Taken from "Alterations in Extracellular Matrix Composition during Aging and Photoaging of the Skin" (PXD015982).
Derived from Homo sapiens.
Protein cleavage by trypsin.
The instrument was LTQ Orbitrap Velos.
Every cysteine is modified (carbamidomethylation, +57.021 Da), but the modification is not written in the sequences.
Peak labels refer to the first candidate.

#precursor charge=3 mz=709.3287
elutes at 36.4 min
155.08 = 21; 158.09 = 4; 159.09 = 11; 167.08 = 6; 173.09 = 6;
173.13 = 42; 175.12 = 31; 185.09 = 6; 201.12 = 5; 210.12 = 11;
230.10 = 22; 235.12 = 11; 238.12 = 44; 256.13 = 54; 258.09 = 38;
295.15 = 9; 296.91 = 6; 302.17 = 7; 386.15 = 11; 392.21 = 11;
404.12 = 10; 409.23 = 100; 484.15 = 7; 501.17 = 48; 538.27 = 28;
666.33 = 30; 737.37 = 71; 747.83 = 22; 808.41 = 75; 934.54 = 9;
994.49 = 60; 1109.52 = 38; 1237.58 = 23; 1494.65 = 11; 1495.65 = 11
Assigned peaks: 175.12 -> y1; 409.23 -> y3; 538.27 -> y4; 666.33 -> y5; 737.37 -> y6; 808.41 -> y7; 994.49 -> y8; 1109.52 -> y9; 1237.58 -> y10; 1494.65 -> y12; 747.83 -> y12^2; 173.09 -> b2; 158.09 -> y1-17; 295.15 -> y2-17; 392.21 -> y3-17; 155.08 -> b2-18; 256.13 -> b3-18; 173.13 -> internal-TV-28; 201.12 -> internal-TV; 230.10 -> internal-PC-28; 235.12 -> internal-PH; 258.09 -> internal-PC; 386.15 -> internal-PCQ; 404.12 -> internal-CQD; 501.17 -> internal-PCQD; 159.09 -> Imm-W; 1495.65 -> y12 iso1
Peptide matches:
  ATTVTGTPCQDWAAQEPHR (0.99)
PTMs: only the fixed ones
Formula: C89H136N28O31S
Calculated monoisotopic mass: 2124.9647 Da
Explained intensity: 89%
Cleavages seen: 11 of 18
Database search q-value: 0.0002
Source protein: Plasminogen (PLG, P00747)
Residues: 494-512
Residues whose order the peaks leave open: A1-T2, T3-T7, P8-C9, P17-H18